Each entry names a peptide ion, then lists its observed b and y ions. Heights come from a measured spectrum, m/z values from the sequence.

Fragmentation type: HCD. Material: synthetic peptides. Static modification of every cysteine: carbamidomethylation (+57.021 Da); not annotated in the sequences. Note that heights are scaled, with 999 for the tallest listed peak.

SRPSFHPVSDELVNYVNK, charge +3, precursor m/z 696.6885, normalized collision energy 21
1376.706 [80] y12
1279.653 [25] y11
1180.584 [286] y10
1093.552 [59] y9
978.525 [77] y8
971.476 [41] b17++
922.963 [101] y16++
914.455 [175] b16++
864.921 [148] b15++
849.483 [41] y7
783.389 [150] b14++
757.386 [20] y13++
736.399 [110] y6
726.367 [162] b13++
712.353 [561] b6
688.856 [999] y12++
676.833 [310] b12++
637.330 [107] y5
620.291 [169] b11++
575.294 [42] b5
555.770 [145] b10++
523.287 [33] y4
498.257 [104] b9++
454.741 [456] b8++
405.206 [46] b7++
360.224 [45] y3
356.680 [171] b6++
261.156 [159] y2
244.140 [68] b2
147.113 [45] y1

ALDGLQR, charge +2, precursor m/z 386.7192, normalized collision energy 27
701.394 [53] y6
588.310 [999] y5
473.283 [363] y4
416.262 [24] y3
357.177 [8] b4
351.201 [13] y6++
303.178 [40] y2
300.155 [20] b3
185.128 [180] b2
175.119 [53] y1

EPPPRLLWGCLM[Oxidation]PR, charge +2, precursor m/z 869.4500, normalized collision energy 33
1466.728 [8] b12
1206.609 [9] b10
1161.591 [13] y9
935.423 [13] y7
804.929 [999] y13++
756.402 [32] y12++
749.343 [11] y6
272.172 [17] y2
227.103 [10] b2
175.119 [28] y1

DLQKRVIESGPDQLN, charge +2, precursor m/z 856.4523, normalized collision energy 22
1069.600 [113] b9
982.568 [253] b8
859.379 [130] y8
853.525 [156] b7
798.939 [439] y14++
790.426 [999] b14++
742.397 [92] y13++
740.441 [77] b6
733.884 [572] b13++
730.337 [159] y7
678.367 [85] y12++
669.854 [242] b12++
643.305 [115] y6
374.203 [134] y3
357.177 [86] b3
246.145 [70] y2

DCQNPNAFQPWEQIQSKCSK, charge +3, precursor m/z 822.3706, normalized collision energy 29
1390.678 [379] y11
1107.546 [76] y9
1031.494 [213] y17++
978.504 [63] y8
974.473 [999] y16++
925.946 [74] y15++
868.925 [122] y14++
850.445 [66] y7
833.406 [110] y13++
759.872 [55] y12++
737.361 [125] y6
695.843 [300] y11++
609.302 [124] y5
518.166 [168] b4
404.123 [122] b3
394.175 [100] y3
276.065 [321] b2
147.113 [59] y1

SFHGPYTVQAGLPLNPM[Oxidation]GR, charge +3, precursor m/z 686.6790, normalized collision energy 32
1258.621 [104] b12
1145.537 [278] b11
1088.516 [48] b10
1041.551 [51] y10
1017.479 [82] b9
970.514 [115] y9
889.420 [132] b8
800.408 [999] y7
790.352 [104] b7
703.356 [90] y6
689.304 [27] b6
678.341 [55] b13++
590.271 [197] y5
573.272 [45] b11++
544.762 [26] b10++
509.243 [101] b9++
476.229 [187] y4
457.250 [16] y8++
445.214 [18] b8++
429.188 [28] b4
400.708 [318] y7++
372.167 [48] b3
175.119 [64] y1